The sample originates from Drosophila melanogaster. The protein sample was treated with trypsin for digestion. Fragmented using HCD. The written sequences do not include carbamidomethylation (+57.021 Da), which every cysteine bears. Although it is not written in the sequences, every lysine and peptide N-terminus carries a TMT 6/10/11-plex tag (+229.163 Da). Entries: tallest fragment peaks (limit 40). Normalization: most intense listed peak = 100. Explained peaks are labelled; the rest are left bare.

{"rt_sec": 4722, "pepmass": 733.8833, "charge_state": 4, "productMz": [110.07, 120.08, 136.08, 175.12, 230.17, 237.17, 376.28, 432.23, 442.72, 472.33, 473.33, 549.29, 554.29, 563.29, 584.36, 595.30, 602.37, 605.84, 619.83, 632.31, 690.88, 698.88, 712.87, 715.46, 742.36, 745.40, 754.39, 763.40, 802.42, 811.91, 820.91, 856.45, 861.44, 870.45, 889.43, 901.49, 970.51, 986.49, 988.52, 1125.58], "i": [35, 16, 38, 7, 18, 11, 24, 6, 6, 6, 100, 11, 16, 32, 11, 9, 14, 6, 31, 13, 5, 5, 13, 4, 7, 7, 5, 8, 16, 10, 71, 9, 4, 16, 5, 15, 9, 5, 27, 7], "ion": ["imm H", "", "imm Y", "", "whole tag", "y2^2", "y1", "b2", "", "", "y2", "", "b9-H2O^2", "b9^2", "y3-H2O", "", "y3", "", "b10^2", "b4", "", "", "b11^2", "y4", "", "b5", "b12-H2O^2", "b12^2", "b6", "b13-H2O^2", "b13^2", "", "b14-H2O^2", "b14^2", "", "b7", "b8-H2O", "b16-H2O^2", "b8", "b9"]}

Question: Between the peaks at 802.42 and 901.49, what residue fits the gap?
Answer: They sit 99.07 apart, and that matches valine (V) (residue mass 99.07).

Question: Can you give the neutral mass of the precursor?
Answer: 2931.504 Da, from (m/z − 1.00728) × 4.

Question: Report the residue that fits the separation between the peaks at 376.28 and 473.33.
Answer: The step is 97.05; proline (P) has residue mass 97.05 and matches it.

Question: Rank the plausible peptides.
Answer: SDAELGVSHLWTDVYSNNLEPK
Certainty: 99%

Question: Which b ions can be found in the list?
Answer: b2, b4, b5, b6, b7, b8, b9, b10, b11, b12, b13 and b14.

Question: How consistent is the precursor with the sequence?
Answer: The calculated value is m/z 733.8828, and the resulting error is +0.7 ppm.

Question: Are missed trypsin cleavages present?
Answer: No site was missed.